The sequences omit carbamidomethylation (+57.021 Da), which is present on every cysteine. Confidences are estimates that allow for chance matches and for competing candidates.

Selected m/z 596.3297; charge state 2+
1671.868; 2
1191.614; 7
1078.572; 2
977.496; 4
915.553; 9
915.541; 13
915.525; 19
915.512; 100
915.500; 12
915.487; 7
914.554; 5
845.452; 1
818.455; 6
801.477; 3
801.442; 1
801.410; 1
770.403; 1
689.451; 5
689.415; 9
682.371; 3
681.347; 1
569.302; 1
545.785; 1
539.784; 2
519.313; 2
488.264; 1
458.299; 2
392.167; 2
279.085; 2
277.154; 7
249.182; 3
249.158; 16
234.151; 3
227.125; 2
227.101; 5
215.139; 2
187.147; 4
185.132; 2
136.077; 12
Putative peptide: LYPEGLTALSK
Match probability: 99%
Chemical formula: C55H90N12O17; Theoretical neutral mass: 1190.6547 Da; Mass error: -8.3 ppm; Backbone bonds with an ion: 6 of 10; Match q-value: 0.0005; Order not fixed by the main ion series: G5-L6, T7-A8, L9-K11
Peak assignments: 519.31: y5; 689.42: y7; 818.46: y8; 915.51: y9; 1078.57: y10; 539.78: y10^2; 277.15: b2; 845.45: b8; 801.44: y8-NH3; 249.16: a2; 185.13: internal AL; 187.15: internal LT-CO; 215.14: internal LT; 227.10: internal PE; 136.08: Imm-Y

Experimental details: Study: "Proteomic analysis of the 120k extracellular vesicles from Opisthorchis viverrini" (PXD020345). Sample origin: Opisthorchis viverrini. Sample details: material: 120k extracellular vesicles from adult worm excretory/secretory products; medium: RPMI 1640 with 1% glucose; extract: intravesicular cargo proteins (sonication release); fraction: gel slice 3. Protease used: trypsin. The data come from TripleTOF 6600.